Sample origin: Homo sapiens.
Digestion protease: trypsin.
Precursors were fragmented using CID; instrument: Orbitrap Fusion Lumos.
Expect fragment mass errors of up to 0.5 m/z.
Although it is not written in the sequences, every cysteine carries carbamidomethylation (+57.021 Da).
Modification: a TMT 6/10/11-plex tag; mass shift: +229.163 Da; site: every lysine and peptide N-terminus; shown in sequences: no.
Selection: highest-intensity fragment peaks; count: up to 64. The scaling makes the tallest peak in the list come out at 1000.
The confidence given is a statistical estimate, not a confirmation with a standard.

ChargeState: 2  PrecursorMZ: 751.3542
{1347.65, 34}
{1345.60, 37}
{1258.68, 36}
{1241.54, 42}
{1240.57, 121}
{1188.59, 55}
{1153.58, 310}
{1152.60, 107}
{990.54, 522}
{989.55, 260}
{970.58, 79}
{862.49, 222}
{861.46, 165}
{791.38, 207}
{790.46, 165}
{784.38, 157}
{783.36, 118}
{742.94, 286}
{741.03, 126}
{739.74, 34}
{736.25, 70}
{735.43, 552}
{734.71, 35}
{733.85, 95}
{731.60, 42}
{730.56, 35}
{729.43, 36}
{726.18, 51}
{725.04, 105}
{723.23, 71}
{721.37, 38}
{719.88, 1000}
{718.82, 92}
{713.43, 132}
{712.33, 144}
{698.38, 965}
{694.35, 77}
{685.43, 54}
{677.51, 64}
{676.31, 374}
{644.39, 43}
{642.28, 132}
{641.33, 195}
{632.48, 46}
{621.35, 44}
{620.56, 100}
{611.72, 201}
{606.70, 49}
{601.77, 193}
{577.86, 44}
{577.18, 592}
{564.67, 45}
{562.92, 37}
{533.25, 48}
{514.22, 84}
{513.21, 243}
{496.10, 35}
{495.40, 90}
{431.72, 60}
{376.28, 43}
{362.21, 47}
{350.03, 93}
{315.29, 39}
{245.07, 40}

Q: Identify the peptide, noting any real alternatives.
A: FNEVAAQYSED (prob. 0.99)

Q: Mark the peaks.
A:
* 245.07 = y2-H2O
* 350.03 = y3
* 513.21 = y4
* 514.22 = y4 isotope
* 641.33 = y5
* 694.35 = y6-H2O
* 712.33 = y6
* 783.36 = y7
* 790.46 = b5
* 861.46 = b6
* 989.55 = b7
* 1152.60 = b8

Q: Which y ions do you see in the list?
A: y3, y4, y5, y6 and y7.

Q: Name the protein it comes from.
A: Peptidyl-prolyl cis-trans isomerase NIMA-interacting 4 (PIN4, Q9Y237), residues 64 to 74.

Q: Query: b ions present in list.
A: b5, b6, b7 and b8.

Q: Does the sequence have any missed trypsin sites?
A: Zero missed sites.